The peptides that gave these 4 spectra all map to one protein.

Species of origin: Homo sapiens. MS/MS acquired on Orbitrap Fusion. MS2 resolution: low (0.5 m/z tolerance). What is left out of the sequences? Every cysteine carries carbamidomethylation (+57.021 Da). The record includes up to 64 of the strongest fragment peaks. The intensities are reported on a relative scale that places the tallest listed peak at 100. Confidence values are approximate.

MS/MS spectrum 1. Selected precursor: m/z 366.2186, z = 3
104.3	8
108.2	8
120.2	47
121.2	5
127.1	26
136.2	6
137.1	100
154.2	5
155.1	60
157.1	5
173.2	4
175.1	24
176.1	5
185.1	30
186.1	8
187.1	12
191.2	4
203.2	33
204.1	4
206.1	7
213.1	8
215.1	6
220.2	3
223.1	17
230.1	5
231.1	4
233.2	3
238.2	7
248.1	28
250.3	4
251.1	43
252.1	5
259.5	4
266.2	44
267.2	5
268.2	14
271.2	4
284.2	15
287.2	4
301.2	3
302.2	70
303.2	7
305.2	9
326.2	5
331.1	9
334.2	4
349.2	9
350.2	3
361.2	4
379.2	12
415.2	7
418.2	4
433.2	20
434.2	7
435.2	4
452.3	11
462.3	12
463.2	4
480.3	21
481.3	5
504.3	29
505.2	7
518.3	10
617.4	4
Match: K[+8.0142]ETLLAMFK[+8.0142]
Reliability: 0.99
Marked peaks:
- immonium F, 120.2
- y1-H2O, 137.1
- y1, 155.1
- a2, 238.2
- b2-H2O, 248.1
- b2, 266.2
- y2-H2O, 284.2
- y2, 302.2
- b3-H2O, 349.2
- y3-H2O, 415.2
- y3, 433.2
- y3 isotope, 434.2
- b4-H2O, 462.3
- b4-H2O isotope, 463.2
- b4, 480.3
- b4 isotope, 481.3
- y4, 504.3
- y4 isotope, 505.2
- y5, 617.4

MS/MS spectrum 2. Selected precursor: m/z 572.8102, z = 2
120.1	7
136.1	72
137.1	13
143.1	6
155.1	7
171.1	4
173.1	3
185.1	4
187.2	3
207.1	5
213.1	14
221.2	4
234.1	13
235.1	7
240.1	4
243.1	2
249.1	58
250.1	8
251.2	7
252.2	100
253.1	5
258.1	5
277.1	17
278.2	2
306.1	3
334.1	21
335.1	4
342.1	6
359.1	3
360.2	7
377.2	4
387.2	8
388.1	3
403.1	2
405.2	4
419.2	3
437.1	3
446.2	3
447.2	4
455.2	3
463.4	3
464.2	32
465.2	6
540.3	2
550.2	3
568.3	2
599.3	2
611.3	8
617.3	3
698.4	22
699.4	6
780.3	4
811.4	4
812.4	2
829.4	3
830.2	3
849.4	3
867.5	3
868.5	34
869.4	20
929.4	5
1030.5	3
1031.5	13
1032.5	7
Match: IYGISFPDPK[+8.0142]
Reliability: 0.99
Marked peaks:
- immonium F, 120.1
- immonium Y, 136.1
- y1, 155.1
- y2-H2O, 234.1
- a2, 249.1
- y2, 252.2
- b2, 277.1
- b3, 334.1
- a4, 419.2
- y4-H2O, 446.2
- y4, 464.2
- y4 isotope, 465.2
- y5, 611.3
- y6, 698.4
- y6 isotope, 699.4
- y7, 811.4
- y7 isotope, 812.4
- y8, 868.5
- y8 isotope, 869.4
- y9, 1031.5
- y9 isotope, 1032.5

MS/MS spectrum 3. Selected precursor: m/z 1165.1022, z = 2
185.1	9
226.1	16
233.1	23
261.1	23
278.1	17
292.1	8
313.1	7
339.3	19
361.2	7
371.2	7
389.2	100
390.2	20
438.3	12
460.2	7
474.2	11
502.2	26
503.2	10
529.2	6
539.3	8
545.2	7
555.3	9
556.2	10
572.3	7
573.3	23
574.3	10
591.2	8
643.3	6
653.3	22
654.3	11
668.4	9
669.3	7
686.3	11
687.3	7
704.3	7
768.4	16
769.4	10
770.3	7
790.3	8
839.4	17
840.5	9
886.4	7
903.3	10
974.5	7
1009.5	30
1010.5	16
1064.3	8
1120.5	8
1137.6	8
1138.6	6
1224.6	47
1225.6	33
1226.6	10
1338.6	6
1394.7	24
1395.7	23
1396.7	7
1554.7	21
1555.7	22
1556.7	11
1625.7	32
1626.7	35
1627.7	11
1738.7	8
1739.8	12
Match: TTPYQIACGISQGLADNTVIAK[+8.0142]
Reliability: 0.99
Marked peaks:
- b2-H2O, 185.1
- y2, 226.1
- y3, 339.3
- y4, 438.3
- y5, 539.3
- b5-H2O, 573.3
- b5, 591.2
- y6, 653.3
- y6 isotope, 654.3
- b6-H2O, 686.3
- b6, 704.3
- y7, 768.4
- y7 isotope, 769.4
- y8, 839.4
- y8 isotope, 840.5
- b9-H2O, 974.5
- y10, 1009.5
- y10 isotope, 1010.5
- y20²⁺, 1064.3
- y11-NH3, 1120.5
- y11, 1137.6
- y11 isotope, 1138.6
- y12, 1224.6
- y12 isotope, 1225.6
- y14, 1394.7
- y14 isotope, 1395.7
- y15, 1554.7
- y15 isotope, 1555.7
- y16, 1625.7
- y16 isotope, 1626.7
- y17, 1738.7

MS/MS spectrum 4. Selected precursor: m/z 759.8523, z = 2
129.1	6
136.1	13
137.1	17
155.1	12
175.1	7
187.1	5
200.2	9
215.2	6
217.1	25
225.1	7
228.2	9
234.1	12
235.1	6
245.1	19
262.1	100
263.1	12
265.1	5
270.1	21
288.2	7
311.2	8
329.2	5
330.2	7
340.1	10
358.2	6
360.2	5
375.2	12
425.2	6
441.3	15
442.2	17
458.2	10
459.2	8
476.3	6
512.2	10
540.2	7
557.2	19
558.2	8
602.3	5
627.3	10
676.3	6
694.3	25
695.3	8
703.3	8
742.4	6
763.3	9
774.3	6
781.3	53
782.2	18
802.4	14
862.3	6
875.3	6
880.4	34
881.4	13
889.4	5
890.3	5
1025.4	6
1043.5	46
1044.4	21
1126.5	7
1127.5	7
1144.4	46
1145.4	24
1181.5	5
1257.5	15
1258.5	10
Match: FNLTYVSHDGDDK[+8.0142]
Reliability: 0.99
Marked peaks:
- immonium Y, 136.1
- y1-H2O, 137.1
- y1, 155.1
- a2, 234.1
- b2-NH3, 245.1
- b2, 262.1
- y2, 270.1
- b3-NH3, 358.2
- b3, 375.2
- y4-NH3, 425.2
- y4, 442.2
- b4-H2O, 458.2
- b4, 476.3
- y5-NH3, 540.2
- y5, 557.2
- y5 isotope, 558.2
- y6-H2O, 676.3
- y6, 694.3
- y6 isotope, 695.3
- y7-H2O, 763.3
- y7, 781.3
- y7 isotope, 782.2
- y8-H2O, 862.3
- y8, 880.4
- y8 isotope, 881.4
- y9-H2O, 1025.4
- y9, 1043.5
- y9 isotope, 1044.4
- y10-H2O, 1126.5
- y10, 1144.4
- y10 isotope, 1145.4
- y11, 1257.5
- y11 isotope, 1258.5

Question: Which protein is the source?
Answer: Threonine--tRNA ligase 1, cytoplasmic (TARS1, P26639).

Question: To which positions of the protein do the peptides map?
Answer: TTPYQIACGISQGLADNTVIAK (100-121), KETLLAMFK (223-231), IYGISFPDPK (297-306), FNLTYVSHDGDDK (571-583).

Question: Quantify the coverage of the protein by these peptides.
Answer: 54 out of 723 residues (7%).